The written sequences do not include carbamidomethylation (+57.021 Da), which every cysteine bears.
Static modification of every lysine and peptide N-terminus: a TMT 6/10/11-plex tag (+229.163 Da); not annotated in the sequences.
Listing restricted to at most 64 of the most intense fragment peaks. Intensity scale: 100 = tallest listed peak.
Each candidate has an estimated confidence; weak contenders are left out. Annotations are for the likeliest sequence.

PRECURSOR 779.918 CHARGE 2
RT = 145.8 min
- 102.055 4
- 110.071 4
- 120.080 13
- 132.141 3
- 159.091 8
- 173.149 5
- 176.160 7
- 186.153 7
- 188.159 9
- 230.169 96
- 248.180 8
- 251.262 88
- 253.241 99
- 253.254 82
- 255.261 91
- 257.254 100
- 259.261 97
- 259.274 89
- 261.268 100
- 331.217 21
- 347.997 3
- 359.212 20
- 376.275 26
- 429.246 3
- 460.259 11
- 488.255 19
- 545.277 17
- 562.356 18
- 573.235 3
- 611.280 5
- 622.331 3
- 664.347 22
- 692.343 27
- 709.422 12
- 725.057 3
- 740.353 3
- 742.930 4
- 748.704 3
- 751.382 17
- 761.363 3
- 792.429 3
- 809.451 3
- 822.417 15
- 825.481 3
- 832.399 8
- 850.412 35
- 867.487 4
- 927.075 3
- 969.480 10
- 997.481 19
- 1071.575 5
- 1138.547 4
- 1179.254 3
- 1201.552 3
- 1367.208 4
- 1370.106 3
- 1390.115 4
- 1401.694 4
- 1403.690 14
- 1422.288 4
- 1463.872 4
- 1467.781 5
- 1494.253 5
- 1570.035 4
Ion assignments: y1 +K = 376.275; y2 +W = 562.356; y3 +F = 709.422; y5 +SA = 867.487; y7 +GF = 1071.575; b1 +E = 359.212; b2 +E = 488.255; b3 +G = 545.277; b4 +F = 692.343; b6 +SA = 850.412; b7 +F = 997.481; b5-H2O = 761.363; b6-H2O = 832.399; a1 = 331.217; a2 = 460.259; a4 = 664.347; a6 = 822.417; a7 = 969.480; Imm-E = 102.055; Imm-F = 120.080; Imm-W = 159.091; intact tag = 230.169
Likeliest peptide: EEGFSAFWK, probability 99%
Molecular formula: C69[13C]8H109N13[15N]2O19 | Theoretical neutral mass: 1557.8233 Da | Matched intensity: 31% | Backbone bonds with an ion: 7 of 8 | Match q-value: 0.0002 | Protein: dolichyl-diphosphooligosaccharide--protein glycotransferase (MGAL_10B040928, A0A8B6GD52) | Position in protein: 1068-1076 | Organism: Mytilus galloprovincialis | Observed mass: 1557.821 Da

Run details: In terms of species, the sample is from Mytilus galloprovincialis. Experimental condition: material: oocytes; multiplexed conditions: seawater control, DMSO 1.5 M, ethylene glycol 1.5 M, each cryoprotectant with flash freezing or monitored slow freezing; fraction: 5. Cleavage enzyme: trypsin. Note that the instrument was LTQ Orbitrap Elite.